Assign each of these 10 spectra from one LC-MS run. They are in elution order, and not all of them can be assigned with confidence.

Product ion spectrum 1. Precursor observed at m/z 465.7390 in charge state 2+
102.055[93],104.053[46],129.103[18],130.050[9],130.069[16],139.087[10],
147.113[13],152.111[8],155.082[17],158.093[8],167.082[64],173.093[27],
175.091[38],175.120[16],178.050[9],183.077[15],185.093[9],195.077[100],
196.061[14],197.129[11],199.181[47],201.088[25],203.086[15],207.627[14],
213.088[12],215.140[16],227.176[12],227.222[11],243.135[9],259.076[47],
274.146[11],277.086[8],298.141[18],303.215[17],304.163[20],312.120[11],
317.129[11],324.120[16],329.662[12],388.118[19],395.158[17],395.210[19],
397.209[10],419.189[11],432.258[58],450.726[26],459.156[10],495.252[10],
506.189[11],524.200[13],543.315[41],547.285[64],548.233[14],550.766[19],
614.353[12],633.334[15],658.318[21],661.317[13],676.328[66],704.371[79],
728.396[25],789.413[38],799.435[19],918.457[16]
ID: MANAPAEVK - 0.80; another sequence or form - 0.20
Peak labels: 147.11 y1, 543.32 y5, 614.35 y6, 728.40 y7, 799.44 y8, 203.09 b2, 317.13 b3, 129.10 y1-18, 175.09 a2, 102.06 E immonium, 104.05 M immonium

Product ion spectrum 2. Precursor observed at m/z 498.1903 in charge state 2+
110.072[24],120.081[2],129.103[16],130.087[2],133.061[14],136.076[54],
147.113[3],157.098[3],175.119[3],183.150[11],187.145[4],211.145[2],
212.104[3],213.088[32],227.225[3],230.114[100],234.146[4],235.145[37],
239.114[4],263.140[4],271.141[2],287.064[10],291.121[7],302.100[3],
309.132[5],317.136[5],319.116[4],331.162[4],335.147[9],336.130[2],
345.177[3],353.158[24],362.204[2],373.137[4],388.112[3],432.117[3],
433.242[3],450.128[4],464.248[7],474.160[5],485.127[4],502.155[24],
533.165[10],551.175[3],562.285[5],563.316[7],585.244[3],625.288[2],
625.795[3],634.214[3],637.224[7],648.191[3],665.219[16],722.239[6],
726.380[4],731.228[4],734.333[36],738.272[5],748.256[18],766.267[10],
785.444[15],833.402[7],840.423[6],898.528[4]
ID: NTHC[+45.9877]YTPN - 0.85; another sequence or form - 0.15
Peak labels: 133.06 y1, 230.11 y2, 331.16 y3, 353.16 b3, 502.16 b4, 665.22 b5, 766.27 b6, 212.10 y2-18, 213.09 y2-17, 335.15 b3-18, 336.13 b3-17, 485.13 b4-17, 648.19 b5-17, 748.26 b6-18, 474.16 a4, 637.22 a5, 738.27 a6, 239.11 int TH, 287.06 int HC[+45.9877], 388.11 int THC[+45.9877], 450.13 int HC[+45.9877]Y, 551.18 int THC[+45.9877]Y, 110.07 H immonium, 136.08 Y immonium

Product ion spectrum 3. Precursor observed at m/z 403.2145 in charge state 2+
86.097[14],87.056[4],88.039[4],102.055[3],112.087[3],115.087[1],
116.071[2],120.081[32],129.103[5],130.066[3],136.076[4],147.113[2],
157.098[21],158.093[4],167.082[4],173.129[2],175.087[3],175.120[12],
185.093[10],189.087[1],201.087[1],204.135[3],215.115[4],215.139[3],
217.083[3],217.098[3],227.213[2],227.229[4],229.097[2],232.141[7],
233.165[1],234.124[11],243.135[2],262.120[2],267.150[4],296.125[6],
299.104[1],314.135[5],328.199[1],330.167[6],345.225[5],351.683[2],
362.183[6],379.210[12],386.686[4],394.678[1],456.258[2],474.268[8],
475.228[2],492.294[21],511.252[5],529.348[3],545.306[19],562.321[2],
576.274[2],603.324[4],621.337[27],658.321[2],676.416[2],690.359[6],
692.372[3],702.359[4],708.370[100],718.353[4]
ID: PSELFGR - 0.99
Bond coverage: 6 of 6
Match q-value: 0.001
Peak labels: 175.12 y1, 232.14 y2, 379.21 y3, 492.29 y4, 621.34 y5, 708.37 y6, 185.09 b2, 314.14 b3, 158.09 y1-17, 215.12 y2-17, 362.18 y3-17, 603.32 y5-18, 690.36 y6-18, 167.08 b2-18, 296.13 b3-18, 157.10 a2, 189.09 int SE-28, 215.14 int EL-28, 217.08 int SE, 243.14 int EL, 330.17 int SEL, 86.10 L/I immonium, 102.06 E immonium, 112.09 R-17 immonium, 120.08 F immonium

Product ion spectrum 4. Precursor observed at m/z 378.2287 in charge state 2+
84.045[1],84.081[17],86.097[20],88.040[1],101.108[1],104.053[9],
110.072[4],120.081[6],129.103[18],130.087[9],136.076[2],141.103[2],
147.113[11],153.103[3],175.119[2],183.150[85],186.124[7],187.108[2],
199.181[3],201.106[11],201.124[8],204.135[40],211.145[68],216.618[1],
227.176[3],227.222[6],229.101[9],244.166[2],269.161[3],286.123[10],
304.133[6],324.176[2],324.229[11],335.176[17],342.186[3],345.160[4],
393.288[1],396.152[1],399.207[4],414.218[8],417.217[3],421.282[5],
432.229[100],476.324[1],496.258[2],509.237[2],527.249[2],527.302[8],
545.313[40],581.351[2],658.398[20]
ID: PLLPMGK - 0.99
Bond coverage: 6 of 6
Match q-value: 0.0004
Peak labels: 147.11 y1, 204.14 y2, 335.18 y3, 432.23 y4, 216.62 y4(2+), 545.31 y5, 658.40 y6, 211.15 b2, 324.23 b3, 421.28 b4, 129.10 y1-18, 130.09 y1-17, 186.12 y2-18, 187.11 y2-17, 414.22 y4-18, 183.15 a2, 393.29 a4, 199.18 int LL-28, 201.11 int PM-28, 227.18 int LL, 229.10 int PM, 286.12 int PMG, 342.19 int LPM, 399.21 int LPMG, 84.08 K-17 immonium, 86.10 L/I immonium, 101.11 K immonium, 104.05 M immonium

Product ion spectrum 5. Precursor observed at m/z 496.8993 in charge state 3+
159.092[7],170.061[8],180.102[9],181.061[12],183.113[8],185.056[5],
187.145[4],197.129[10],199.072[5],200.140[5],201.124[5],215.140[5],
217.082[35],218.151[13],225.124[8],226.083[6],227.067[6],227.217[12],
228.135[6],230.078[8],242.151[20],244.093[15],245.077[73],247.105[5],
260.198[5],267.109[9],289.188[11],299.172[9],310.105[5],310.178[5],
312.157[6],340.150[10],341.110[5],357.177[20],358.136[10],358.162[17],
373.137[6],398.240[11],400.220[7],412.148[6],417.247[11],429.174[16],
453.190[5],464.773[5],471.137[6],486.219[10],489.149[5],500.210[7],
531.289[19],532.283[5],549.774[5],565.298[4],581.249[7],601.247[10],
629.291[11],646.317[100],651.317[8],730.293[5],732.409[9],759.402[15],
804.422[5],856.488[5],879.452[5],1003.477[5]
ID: DELQDEIN[Deamidated]NQAAK - 0.90; DELQDEINN[Deamidated]QAAK - 0.10
The fragments leave the site open.
Bond coverage: 10 of 12
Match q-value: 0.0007
Peak labels under the best match: 218.15 y2, 289.19 y3, 417.25 y4, 531.29 y5, 646.32 y6, 759.40 y7, 1003.48 y9, 245.08 b2, 358.16 b3, 486.22 b4, 601.25 b5, 730.29 b6, 200.14 y2-18, 201.12 y2-17, 400.22 y4-17, 629.29 y6-17, 227.07 b2-18, 340.15 b3-18, 217.08 a2, 230.08 int N[Deamidated]N, 242.15 int LQ, 244.09 int QD, 357.18 int LQD, 358.14 int N[Deamidated]NQ, 373.14 int QDE, 429.17 int N[Deamidated]NQA

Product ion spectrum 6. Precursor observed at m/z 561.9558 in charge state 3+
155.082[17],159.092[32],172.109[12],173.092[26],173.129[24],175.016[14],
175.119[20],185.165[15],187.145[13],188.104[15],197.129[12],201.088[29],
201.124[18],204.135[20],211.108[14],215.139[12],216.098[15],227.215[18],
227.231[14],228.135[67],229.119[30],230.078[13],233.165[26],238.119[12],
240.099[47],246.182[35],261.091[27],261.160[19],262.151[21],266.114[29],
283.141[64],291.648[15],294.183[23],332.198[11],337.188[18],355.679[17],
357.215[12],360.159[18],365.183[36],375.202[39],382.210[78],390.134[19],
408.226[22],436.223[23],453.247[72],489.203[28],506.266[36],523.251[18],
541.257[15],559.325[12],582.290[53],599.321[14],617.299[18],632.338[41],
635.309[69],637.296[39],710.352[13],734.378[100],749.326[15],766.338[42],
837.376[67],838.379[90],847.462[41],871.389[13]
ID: VQFIASSIAENDNFK picked at isotope +1 - 0.99
Bond coverage: 9 of 14
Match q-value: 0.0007
Peak labels: 294.18 y2, 408.23 y3, 523.25 y4, 637.30 y5, 766.34 y6, 837.38 y7, 228.14 b2, 375.20 b3, 559.33 b5, 211.11 b2-17, 838.38 y7 13C

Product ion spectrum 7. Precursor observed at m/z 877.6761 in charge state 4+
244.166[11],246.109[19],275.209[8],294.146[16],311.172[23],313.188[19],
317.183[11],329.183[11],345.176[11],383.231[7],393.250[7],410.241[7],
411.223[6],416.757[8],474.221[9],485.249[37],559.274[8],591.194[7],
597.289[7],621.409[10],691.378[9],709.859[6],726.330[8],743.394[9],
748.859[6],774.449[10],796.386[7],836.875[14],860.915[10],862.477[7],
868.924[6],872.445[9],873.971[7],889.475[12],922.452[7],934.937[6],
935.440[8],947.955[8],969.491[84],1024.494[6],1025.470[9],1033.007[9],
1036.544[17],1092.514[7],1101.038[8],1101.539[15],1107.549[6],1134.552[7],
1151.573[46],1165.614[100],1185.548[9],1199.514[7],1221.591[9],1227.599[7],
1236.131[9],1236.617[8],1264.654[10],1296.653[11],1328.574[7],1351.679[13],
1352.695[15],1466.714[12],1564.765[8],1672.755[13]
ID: QTVVNSC[+45.9877]GTVGLVHAVAN[+0.9840]NQDSIDFDNNSALKK picked at isotope +2 - 0.40; QTVVNSC[+45.9877]GTVGLVHAVANN[+0.9840]QDSIDFDNNSALKK picked at isotope +2 - 0.40; QTVVNSC[+45.9877]GTVGLVHAVANNQ[+0.9840]DSIDFDNNSALKK picked at isotope +2 - 0.05; another sequence or form - 0.15
Peak labels under the best match: 275.21 y2, 774.45 y7, 889.48 y8, 1036.54 y9, 1151.57 y10, 1264.65 y11, 1351.68 y12, 1466.71 y13, 947.96 y17(2+), 1033.01 y19(2+), 1101.54 y20(2+), 1236.13 y23(2+), 329.18 b3, 872.45 y8-17, 1134.55 y10-17, 1024.49 y19-17(2+), 1092.51 y20-18(2+), 1227.60 y23-17(2+), 311.17 b3-18, 410.24 b4-18, 411.22 b4-17, 313.19 int VVN

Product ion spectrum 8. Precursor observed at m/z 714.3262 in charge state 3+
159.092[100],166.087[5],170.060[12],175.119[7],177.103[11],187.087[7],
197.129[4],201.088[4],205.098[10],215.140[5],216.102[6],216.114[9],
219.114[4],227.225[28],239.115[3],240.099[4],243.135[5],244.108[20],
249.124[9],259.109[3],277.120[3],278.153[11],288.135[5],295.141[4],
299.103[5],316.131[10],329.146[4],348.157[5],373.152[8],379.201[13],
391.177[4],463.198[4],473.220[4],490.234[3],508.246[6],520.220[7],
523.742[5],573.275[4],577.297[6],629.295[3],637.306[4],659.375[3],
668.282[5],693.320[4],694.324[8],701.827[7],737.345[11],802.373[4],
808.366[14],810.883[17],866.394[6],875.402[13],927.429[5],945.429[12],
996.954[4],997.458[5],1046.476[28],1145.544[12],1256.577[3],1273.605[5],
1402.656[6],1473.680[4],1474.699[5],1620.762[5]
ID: FGWEFAEQVTHNWETMK picked at isotope +1 - 0.99
Bond coverage: 15 of 16
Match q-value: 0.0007
Peak labels: 278.15 y2, 379.20 y3, 508.25 y4, 694.32 y5, 808.37 y6, 945.43 y7, 473.22 y7(2+), 1046.48 y8, 523.74 y8(2+), 1145.54 y9, 573.28 y9(2+), 1273.61 y10, 637.31 y10(2+), 1402.66 y11, 701.83 y11(2+), 1473.68 y12, 737.35 y12(2+), 1620.76 y13, 810.88 y13(2+), 875.40 y14(2+), 996.95 y16(2+), 205.10 b2, 391.18 b3, 520.22 b4, 490.23 y4-18, 1256.58 y10-17, 693.32 y11-17(2+), 802.37 y13-17(2+), 866.39 y14-18(2+), 187.09 b2-18, 177.10 a2, 201.09 int AE, 216.11 int GW-28, 219.11 int FA, 239.12 int TH, 244.11 int GW, 249.12 int EF-28, 259.11 int EF-18, 277.12 int EF, 288.14 int WE-28, 316.13 int WE, 329.15 int AEQ, 348.16 int EFA, 373.15 int GWE, 463.20 int WEF, 159.09 W immonium, 997.46 y16(2+) 13C

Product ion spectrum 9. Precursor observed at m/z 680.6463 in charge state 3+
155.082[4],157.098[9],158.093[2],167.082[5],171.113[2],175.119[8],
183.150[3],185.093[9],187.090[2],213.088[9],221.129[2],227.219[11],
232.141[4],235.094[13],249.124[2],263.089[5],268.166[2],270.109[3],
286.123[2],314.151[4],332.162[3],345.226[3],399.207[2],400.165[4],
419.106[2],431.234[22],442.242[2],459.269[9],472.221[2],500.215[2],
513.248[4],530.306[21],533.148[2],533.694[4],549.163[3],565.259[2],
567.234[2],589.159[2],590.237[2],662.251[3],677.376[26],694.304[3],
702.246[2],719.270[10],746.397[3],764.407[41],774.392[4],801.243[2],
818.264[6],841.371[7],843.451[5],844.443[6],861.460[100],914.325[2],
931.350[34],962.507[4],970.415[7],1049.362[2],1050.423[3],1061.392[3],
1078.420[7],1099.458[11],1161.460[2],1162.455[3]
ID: LPGMNC[+45.9877]GPDFTPSFANLGR - 0.90
Peak labels: 175.12 y1, 232.14 y2, 345.23 y3, 459.27 y4, 530.31 y5, 677.38 y6, 764.41 y7, 861.46 y8, 431.23 y8(2+), 962.51 y9, 268.17 b3, 399.21 b4, 513.25 b5, 662.25 b6, 719.27 b7, 931.35 b9, 1078.42 b10, 158.09 y1-17, 442.24 y4-17, 746.40 y7-18, 843.45 y8-18, 702.25 b7-17, 914.33 b9-17, 1061.39 b10-17, 1161.46 b11-18, 183.15 a2, 1050.42 a10, 155.08 int PG, 157.10 int PS-28, 167.08 int PS-18, 171.11 int LG, 185.09 int PS, 213.09 int PD, 221.13 int FT-28, 249.12 int FT, 270.11 int GPD, 286.12 int PGM, 314.15 int PSF-18, 332.16 int PSF, 400.17 int PGMN, 419.11 int C[+45.9877]GPD, 549.16 int PGMNC[+45.9877], 1162.46 b11-18 13C

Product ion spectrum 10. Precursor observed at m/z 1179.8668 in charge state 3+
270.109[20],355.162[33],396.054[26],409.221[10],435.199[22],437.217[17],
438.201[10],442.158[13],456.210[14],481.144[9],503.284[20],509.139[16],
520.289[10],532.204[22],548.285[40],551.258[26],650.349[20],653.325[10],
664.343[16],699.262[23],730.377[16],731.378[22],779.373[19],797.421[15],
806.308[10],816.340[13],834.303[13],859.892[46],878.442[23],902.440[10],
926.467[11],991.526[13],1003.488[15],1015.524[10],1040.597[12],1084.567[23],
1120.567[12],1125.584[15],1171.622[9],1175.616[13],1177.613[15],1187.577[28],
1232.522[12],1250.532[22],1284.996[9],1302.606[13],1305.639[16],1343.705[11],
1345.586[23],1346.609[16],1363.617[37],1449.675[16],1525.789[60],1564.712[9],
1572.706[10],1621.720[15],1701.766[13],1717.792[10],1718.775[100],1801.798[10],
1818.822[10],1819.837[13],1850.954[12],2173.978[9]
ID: ESGADQEVPHAELPEQTPGDFDFNEFFNLEK picked at isotope +1 - 0.90
Bond coverage: 14 of 30
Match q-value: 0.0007
Peak labels: 503.28 y4, 650.35 y5, 797.42 y6, 926.47 y7, 1187.58 y9, 1302.61 y10, 1449.68 y11, 1564.71 y12, 1621.72 y13, 1718.78 y14, 859.89 y14(2+), 1819.84 y15, 2173.98 y18, 816.34 b8, 1250.53 b12, 1363.62 b13, 1818.82 b17, 442.16 b5-18, 699.26 b7-18, 1232.52 b12-18, 1801.80 b17-17, 270.11 int PGD, 355.16 int PEQ, 435.20 int PHAE, 456.21 int PEQT, 532.20 int PGDFD, 548.29 int PHAEL

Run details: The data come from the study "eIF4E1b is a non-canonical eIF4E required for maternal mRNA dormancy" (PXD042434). organism=Danio rerio. The digestion used trypsin. Ions fragmented via HCD.